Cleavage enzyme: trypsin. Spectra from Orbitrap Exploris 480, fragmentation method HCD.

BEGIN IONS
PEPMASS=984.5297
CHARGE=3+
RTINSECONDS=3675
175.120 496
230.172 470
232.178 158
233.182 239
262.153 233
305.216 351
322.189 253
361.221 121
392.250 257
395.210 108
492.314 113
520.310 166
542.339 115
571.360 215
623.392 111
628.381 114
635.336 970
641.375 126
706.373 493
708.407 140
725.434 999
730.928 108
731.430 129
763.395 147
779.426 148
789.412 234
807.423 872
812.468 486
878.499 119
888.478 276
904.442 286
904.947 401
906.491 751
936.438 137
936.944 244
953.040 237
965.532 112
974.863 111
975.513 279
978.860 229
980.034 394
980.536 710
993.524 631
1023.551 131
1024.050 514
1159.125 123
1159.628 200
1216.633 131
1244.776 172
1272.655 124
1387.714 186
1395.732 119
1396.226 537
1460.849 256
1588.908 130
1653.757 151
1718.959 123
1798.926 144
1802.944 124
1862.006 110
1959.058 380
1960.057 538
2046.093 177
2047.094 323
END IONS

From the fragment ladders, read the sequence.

Neutral mass 2950.567 Da (precursor m/z 984.5297, 3+).

y ladder, read from the C-terminal end, beginning with water plus a proton (19.018):
y1 175.120: +156.102 = R
y2 262.153: +87.033 = S
y3 361.221: +99.068 = V
y5 571.360: +210.139 = a gap that could be L/I + P
y6 628.381: +57.021 = G
y7 725.434: +97.053 = P
y8 812.468: +87.034 = S
y9 1244.776: +432.308 = K(+304.21)
y11 1460.849: +216.073 = a gap that could be D + T, or E + S
y12 1588.908: +128.059 = Q
y ion 1862.006: +273.098 = a gap that could be S + W
y ion 1959.058: +97.052 = P
y ion 2046.093: +87.035 = S
Interval from the last y ion to the full peptide (MH+): 905.48 = an unassigned stretch

Take a proton (1.007) as the start and read the b series from the N-terminus:
b1 392.250: +391.243 = S with the terminal +304.21
b2 520.310: +128.060 = Q
b3 635.336: +115.026 = D
b4 706.373: +71.037 = A
b5 807.423: +101.050 = T
b6 906.491: +99.068 = V
b7 993.524: +87.033 = S

These singly charged ions give only part of the sequence: [TMTpro]-SQDATVSP[273.098 Da]Q[216.073 Da]K[TMTpro]SPG[210.139 Da]VSR.

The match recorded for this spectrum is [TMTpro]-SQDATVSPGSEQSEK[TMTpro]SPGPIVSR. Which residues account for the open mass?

GSE weighs 273.096, for the gap of 273.098.
SE weighs 216.075, for the gap of 216.073.
PI weighs 210.137, for the gap of 210.139.
Whole peptide: calculated 2950.549 Da, measured 2950.567.

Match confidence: 99%
Peak annotations: 175.12 = y1, 262.15 = y2, 361.22 = y3, 571.36 = y5, 628.38 = y6, 725.43 = y7, 812.47 = y8, 1244.78 = y9, 1460.85 = y11, 730.93 = y11 2+, 1588.91 = y12, 1862.01 = y15, 1959.06 = y16, 980.03 = y16 2+, 2046.09 = y17, 1023.55 = y17 2+, 1159.13 = y20 2+, 1216.63 = y21 2+, 392.25 = b1, 520.31 = b2, 635.34 = b3, 706.37 = b4, 807.42 = b5, 906.49 = b6, 993.52 = b7, 708.41 = y7-NH3, 789.41 = b5-H2O, 888.48 = b6-H2O, 975.51 = b7-H2O, 492.31 = a2, 779.43 = a5, 878.50 = a6, 965.53 = a7, 978.86 = precursor-NH3 3+, 305.22 = intact tag, 731.43 = y11 2+ isotope, 980.54 = y16 2+ isotope, 1159.63 = y20 2+ isotope, 1960.06 = y16 isotope, 2047.09 = y17 isotope